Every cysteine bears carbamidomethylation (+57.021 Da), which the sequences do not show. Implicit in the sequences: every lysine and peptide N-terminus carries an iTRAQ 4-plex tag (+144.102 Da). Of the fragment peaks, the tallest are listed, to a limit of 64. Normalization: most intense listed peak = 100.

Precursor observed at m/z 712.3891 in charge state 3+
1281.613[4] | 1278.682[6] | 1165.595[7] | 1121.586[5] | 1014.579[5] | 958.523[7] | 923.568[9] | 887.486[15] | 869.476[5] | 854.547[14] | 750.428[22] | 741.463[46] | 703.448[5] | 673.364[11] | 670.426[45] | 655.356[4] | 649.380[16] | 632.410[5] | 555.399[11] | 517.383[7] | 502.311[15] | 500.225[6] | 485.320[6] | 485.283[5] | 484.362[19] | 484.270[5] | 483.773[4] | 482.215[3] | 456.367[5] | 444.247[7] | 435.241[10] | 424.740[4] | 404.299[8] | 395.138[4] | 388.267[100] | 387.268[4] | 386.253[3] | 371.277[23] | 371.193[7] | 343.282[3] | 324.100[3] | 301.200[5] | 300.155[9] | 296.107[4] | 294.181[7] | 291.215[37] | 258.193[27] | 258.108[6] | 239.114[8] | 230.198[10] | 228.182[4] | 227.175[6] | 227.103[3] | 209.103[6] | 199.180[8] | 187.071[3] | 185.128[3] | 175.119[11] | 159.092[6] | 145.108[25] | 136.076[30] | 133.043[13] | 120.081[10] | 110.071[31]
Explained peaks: 291.215 (y1 +K); 388.267 (y2 +P); 502.311 (y3 +N); 649.380 (y4 +F); 750.428 (y5 +T); 887.486 (y6 +H); 444.247 (y6(2+)); 958.523 (y7 +A); 1121.586 (y8 +Y); 1281.613 (y9 +C); 258.193 (b1 +L); 371.277 (b2 +I); 484.362 (b3 +L); 555.399 (b4 +A); 670.426 (b5 +D); 741.463 (b6 +A); 854.547 (b7 +L); 1014.579 (b8 +C); 485.283 (y3-NH3); 869.476 (y6-H2O); 435.241 (y6-H2O(2+)); 230.198 (a1); 343.282 (a2); 456.367 (a3); 185.128 (int LA); 187.071 (int AD); 199.180 (int IL-CO); 209.103 (int AH); 227.175 (int IL); 239.114 (int HT); 258.108 (int ADA); 296.107 (int CY-CO); 300.155 (int LAD); 324.100 (int CY); 371.193 (int LADA); 395.138 (int CYA); 500.225 (int HTFN); 110.071 (imm. H); 120.081 (imm. F); 133.043 (imm. C(cam)); 136.076 (imm. Y); 145.108 (tag ion)
Hits: {"LILADALCYAHTFNPK": 0.99}
PTMs: only the fixed ones
Formula: C93[13C]6H155N23[15N]2O25S
Mass error: -1.6 ppm
Share of listed intensity explained: 83%
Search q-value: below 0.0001
Source protein: Cytosol aminopeptidase (Lap3, Q9CPY7)
Protein positions: 369-384
Organism: Mus musculus
Neutral mass: 2134.145 Da

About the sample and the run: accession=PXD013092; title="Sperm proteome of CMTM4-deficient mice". Material from Mus musculus was analysed. Recorded for this sample: material: sperm; itraq mix: Cmtm4 knockout and wild type. Digested with trypsin. The data come from Q Exactive.